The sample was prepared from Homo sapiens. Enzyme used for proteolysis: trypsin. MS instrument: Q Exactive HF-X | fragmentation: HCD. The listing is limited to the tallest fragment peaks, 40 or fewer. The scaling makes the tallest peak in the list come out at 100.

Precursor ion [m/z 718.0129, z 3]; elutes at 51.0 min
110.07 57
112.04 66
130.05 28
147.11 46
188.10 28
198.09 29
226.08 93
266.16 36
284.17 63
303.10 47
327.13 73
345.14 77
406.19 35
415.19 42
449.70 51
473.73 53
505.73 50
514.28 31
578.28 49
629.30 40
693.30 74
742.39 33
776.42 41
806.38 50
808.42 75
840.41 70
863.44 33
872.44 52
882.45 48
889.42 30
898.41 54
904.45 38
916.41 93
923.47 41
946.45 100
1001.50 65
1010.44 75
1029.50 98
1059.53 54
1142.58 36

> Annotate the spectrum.
m/z 147.11: y1
m/z 284.17: y2
m/z 578.28: y4
m/z 693.30: y5
m/z 806.38: y6
m/z 1010.44: y8
m/z 505.73: y8(2+)
m/z 840.41: y14(2+)
m/z 904.45: y15(2+)
m/z 130.05: b1
m/z 345.14: b3
m/z 415.19: b7(2+)
m/z 916.41: b8
m/z 1029.50: b9
m/z 1142.58: b10
m/z 266.16: y2-H2O
m/z 514.28: y4-CH4SO
m/z 629.30: y5-CH4SO
m/z 742.39: y6-CH4SO
m/z 889.42: y7-CH4SO
m/z 946.45: y8-CH4SO
m/z 473.73: y8-CH4SO(2+)
m/z 1059.53: y9-CH4SO
m/z 808.42: y14-CH4SO(2+)
m/z 872.44: y15-CH4SO(2+)
m/z 226.08: b2-H2O
m/z 327.13: b3-H2O
m/z 406.19: b7-H2O(2+)
m/z 898.41: b8-H2O
m/z 449.70: b8-H2O(2+)
m/z 1001.50: a9
m/z 110.07: imm H

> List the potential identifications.
1. [Acetyl]-SNTQAERSIIGM[Oxidation]IDM[Oxidation]FHK (confidence 99%)

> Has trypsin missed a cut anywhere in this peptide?
The peptide has 1, after R7.

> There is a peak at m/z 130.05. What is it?
m/z 130.05 is b1: the first residue (S), charge 1+.

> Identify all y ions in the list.
y1, y2, y4, y5, y6, y8, y14 and y15.